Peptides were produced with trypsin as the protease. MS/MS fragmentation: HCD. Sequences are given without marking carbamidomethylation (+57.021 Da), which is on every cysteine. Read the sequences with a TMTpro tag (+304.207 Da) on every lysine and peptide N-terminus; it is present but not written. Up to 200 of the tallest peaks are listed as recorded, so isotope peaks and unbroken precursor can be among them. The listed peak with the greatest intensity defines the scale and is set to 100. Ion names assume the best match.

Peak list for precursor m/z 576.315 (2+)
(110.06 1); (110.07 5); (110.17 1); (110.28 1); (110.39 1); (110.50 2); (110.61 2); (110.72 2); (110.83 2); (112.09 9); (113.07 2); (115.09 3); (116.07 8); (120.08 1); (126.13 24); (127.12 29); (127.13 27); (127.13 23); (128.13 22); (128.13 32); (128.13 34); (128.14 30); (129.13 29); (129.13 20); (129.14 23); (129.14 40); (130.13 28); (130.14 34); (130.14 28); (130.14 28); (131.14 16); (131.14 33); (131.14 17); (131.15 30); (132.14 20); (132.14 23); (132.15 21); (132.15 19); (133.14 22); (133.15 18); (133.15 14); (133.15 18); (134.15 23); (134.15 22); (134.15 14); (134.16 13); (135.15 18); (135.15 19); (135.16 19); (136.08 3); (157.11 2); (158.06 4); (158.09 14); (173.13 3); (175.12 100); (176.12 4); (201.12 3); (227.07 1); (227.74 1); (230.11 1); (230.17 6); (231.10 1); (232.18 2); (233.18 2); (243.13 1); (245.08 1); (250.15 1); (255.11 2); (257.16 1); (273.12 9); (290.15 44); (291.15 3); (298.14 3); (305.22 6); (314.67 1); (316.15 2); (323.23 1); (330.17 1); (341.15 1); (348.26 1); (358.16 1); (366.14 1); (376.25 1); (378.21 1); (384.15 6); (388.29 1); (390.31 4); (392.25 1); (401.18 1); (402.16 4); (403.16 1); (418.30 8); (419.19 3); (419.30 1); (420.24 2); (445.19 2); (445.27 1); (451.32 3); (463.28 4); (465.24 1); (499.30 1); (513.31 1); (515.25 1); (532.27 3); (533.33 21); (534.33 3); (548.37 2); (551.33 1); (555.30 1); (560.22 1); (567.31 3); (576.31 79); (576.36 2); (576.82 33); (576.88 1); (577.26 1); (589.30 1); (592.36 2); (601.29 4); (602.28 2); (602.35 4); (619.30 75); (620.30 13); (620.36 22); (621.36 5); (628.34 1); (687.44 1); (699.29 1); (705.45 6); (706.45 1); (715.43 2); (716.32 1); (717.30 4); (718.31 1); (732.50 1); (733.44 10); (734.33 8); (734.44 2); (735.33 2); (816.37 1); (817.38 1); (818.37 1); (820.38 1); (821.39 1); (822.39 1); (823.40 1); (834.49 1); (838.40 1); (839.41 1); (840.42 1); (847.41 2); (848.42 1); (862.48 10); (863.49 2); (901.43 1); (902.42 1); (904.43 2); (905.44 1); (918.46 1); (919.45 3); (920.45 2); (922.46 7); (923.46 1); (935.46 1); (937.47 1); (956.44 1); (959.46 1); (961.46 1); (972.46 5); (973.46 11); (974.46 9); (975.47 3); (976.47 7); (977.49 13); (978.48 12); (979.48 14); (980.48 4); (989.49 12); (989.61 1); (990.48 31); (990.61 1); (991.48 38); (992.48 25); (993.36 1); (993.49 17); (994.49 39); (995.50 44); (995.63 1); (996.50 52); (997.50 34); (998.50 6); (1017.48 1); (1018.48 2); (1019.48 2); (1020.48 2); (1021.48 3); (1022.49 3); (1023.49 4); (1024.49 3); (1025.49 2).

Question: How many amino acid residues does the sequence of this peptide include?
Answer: 7 amino acid residues.

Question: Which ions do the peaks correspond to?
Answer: {"175.12": "y1 +R", "290.15": "y2 +D", "419.19": "y3 +E", "532.27": "y4 +I", "619.30": "y5 +S", "734.33": "y6 +D", "418.30": "b1 +I", "533.33": "b2 +D", "620.36": "b3 +S", "733.44": "b4 +I", "862.48": "b5 +E", "157.11": "y1-H2O", "158.09": "y1-NH3", "273.12": "y2-NH3", "401.18": "y3-H2O", "402.16": "y3-NH3", "515.25": "y4-NH3", "601.29": "y5-H2O", "716.32": "y6-H2O", "717.30": "y6-NH3", "602.35": "b3-H2O", "715.43": "b4-H2O", "390.31": "a1", "592.36": "a3", "705.45": "a4", "834.49": "a5", "567.31": "prec-H2O 2+", "576.31": "prec 2+", "173.13": "int SI-CO", "201.12": "int SI", "227.07": "int ED-H2O", "243.13": "int IE", "245.08": "int ED", "298.14": "int DSI-H2O", "316.15": "int DSI", "330.17": "int SIE", "358.16": "int IED", "445.19": "int DSIE", "112.09": "imm R-NH3", "305.22": "cleaved tag", "126.13": "reporter", "127.12": "reporter", "127.13": "reporter", "127.13": "reporter", "128.13": "reporter", "128.13": "reporter", "128.13": "reporter", "128.14": "reporter", "129.13": "reporter", "129.13": "reporter", "129.14": "reporter", "129.14": "reporter", "130.13": "reporter", "130.14": "reporter", "130.14": "reporter", "130.14": "reporter", "131.14": "reporter", "131.14": "reporter", "131.14": "reporter", "131.15": "reporter", "132.14": "reporter", "132.14": "reporter", "132.15": "reporter", "132.15": "reporter", "133.14": "reporter", "133.15": "reporter", "133.15": "reporter", "133.15": "reporter", "134.15": "reporter", "134.15": "reporter", "134.15": "reporter", "134.16": "reporter", "135.15": "reporter", "135.15": "reporter", "135.16": "reporter", "176.12": "y1 isotope", "291.15": "y2 isotope", "403.16": "y3-NH3 isotope", "419.30": "b1 isotope", "534.33": "b2 isotope", "576.82": "prec 2+ isotope", "620.30": "y5 isotope", "621.36": "b3 isotope", "706.45": "a4 isotope", "718.31": "y6-NH3 isotope", "734.44": "b4 isotope", "735.33": "y6 isotope", "863.49": "b5 isotope"}

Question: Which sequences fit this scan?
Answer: {"IDSIEDR": "99%"}

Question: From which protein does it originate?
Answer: FAS-associated death domain protein (FADD, Q13158), residues 126 to 132.

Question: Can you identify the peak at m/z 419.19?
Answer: The signal at m/z 419.19 is annotated y3: the last 3 residues (EDR), charge 1+.

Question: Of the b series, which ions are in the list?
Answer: b1, b2, b3, b4 and b5.